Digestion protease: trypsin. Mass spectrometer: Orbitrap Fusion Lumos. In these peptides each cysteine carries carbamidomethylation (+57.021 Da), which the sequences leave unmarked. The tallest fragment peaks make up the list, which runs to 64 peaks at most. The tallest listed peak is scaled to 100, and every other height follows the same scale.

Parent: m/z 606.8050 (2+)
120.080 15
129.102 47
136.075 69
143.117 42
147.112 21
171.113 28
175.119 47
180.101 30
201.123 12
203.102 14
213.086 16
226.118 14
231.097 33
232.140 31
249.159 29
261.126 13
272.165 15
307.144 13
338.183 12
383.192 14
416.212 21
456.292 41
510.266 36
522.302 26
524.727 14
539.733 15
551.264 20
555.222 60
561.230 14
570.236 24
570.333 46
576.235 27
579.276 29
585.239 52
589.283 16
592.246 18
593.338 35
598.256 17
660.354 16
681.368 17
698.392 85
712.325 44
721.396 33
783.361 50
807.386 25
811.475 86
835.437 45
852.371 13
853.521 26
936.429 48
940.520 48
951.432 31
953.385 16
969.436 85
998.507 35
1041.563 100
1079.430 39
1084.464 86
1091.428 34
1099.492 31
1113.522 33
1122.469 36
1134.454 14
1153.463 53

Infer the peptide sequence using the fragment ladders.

Precursor: m/z 606.8050; charge: 2+; neutral mass: 1211.595 Da.

y series, reading in from the C-terminus, initial value water plus a proton (19.018):
y1 175.119: +156.101 = R
y2 338.183: +163.064 = Y
y4 522.302: +184.119 = a gap that may be A + L/I (this step gives no order)
y5 593.338: +71.036 = A
y6 721.396: +128.058 = Q
y7 835.437: +114.041 = N
y8 998.507: +163.070 = Y
y9 1113.522: +115.015 = D
MH+ - last y ion: 99.08 = V

The steps fix VDYNQA<184.119>YR, where a mass stands for residues that they leave open.

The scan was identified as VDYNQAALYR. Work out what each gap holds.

184.119: AL, 184.121 by calculation
Its calculated mass is 1211.593 Da, and the precursor gives 1211.595.

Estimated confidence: 0.99
Peaks accounted for: imm. Y 136.075; y1 175.119; y2 338.183; y4 522.302; y5 593.338; y6 721.396; y7 835.437; y8 998.507; y9 1113.522
Further peaks fit a co-eluting peptide: AVTELQNPALR, charge 2, m/z 606.34; its peaks: b2 171.113; y4 456.292; y5 570.333; y6 698.392; y7 811.475; y8 940.520; y9 1041.563